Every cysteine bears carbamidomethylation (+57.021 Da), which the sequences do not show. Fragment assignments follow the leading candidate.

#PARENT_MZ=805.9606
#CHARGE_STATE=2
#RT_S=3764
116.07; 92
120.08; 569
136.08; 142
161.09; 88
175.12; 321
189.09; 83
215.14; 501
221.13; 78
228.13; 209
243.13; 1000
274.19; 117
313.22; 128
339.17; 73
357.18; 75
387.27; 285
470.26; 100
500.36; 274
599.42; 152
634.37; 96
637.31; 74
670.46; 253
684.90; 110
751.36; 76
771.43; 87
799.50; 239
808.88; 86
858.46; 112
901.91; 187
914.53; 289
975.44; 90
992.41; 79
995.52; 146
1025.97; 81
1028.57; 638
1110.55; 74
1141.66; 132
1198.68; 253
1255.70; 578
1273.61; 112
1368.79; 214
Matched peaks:
175.12: y1+
215.14: a2+
228.13: LN internal
243.13: b2+
274.19: y2+
357.18: ELGG internal
387.27: y3+
470.26: b5+
500.36: y4+
599.42: y5+
670.46: y6+
684.90: y13++
799.50: y7+
914.53: y8+
1028.57: y9+
1141.66: y10+
1198.68: y11+
1255.70: y12+
1368.79: y13+
Candidate peptides: {"LELGGLNDEAVILVR": 0.99}
Modified residues: none
Molecular formula: C71H123N19O23
Calculated monoisotopic mass: 1609.9039 Da
Precursor mass error: +1.7 ppm
Share of listed intensity explained: 69%
Bond coverage: 13 of 14
Protein: beta-N-acetylhexosaminidase (GPY51_11985, A0A6L9JNV1)
Organism: Photorhabdus laumondii
Residues the ladder does not order: L1-E2

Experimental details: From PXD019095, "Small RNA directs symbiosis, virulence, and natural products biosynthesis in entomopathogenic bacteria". Sample organism: Photorhabdus laumondii. Peptides were generated by digestion with trypsin. Source instrument: Q Exactive.